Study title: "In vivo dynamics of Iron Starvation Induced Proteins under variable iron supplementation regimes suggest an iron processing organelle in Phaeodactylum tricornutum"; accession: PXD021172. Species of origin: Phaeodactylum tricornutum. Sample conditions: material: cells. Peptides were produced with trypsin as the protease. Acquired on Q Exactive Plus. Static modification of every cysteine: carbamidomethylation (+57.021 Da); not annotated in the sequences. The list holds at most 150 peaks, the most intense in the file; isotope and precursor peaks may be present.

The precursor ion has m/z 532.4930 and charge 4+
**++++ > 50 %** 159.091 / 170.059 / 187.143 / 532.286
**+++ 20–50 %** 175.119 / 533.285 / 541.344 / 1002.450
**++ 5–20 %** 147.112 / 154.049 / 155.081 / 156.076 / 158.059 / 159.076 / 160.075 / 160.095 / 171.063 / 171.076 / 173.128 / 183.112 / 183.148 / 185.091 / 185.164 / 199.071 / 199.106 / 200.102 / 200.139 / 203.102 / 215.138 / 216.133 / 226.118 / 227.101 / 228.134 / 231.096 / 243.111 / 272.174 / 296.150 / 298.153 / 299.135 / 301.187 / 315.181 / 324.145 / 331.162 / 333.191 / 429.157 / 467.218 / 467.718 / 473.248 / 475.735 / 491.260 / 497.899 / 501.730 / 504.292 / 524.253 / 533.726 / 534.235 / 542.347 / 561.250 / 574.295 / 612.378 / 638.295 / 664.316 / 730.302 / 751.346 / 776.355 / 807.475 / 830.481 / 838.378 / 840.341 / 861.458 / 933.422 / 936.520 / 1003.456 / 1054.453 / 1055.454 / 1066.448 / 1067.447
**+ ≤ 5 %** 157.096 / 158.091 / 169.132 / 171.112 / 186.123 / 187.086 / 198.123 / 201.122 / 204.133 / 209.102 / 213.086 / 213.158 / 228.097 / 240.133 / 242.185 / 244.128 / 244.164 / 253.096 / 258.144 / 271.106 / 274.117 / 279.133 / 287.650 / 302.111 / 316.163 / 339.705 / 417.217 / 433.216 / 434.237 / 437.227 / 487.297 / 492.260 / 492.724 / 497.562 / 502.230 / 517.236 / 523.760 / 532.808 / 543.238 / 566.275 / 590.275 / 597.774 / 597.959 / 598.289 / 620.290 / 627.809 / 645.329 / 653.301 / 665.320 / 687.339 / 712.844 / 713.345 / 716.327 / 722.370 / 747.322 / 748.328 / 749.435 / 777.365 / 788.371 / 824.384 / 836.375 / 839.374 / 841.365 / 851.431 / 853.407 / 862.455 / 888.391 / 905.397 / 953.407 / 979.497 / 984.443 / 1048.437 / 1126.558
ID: WTESKDWKPESDM[Oxidation]GTWK
ID confidence: high, 99%
Modifications: oxidation on M13
Chemical formula: C95H135N23O31S
Theoretical neutral mass: 2125.9415 Da
Share of listed intensity explained: 24%
Bond coverage: 9 of 16
Protein: Calreticulin (PHATRDRAFT_41172, B7GDH4)
Residues: 36-52
Organism: Phaeodactylum tricornutum
Precursor neutral mass: 2125.943 Da
Assigned peaks:
147.112	y1
159.091	imm(W)
160.095	imm(W) iso1
315.181	y2-18
316.163	y2-17
331.162	int(SKD)
333.191	y2
417.217	y3-17
429.157	int(PESD)
434.237	y3
473.248	y4-18
491.260	y4
492.260	y4 iso1
517.236	int(SKDW)
574.295	y5-64
597.774	y10^2
620.290	y5-18
638.295	y5
716.327	y12-64^2
730.302	b6-17
747.322	b6
748.328	y12^2
776.355	y7-64
905.397	y8-64
1002.450	y9-64
1003.456	y9-64 iso1
1048.437	y9-18
1066.448	y9
1067.447	y9 iso1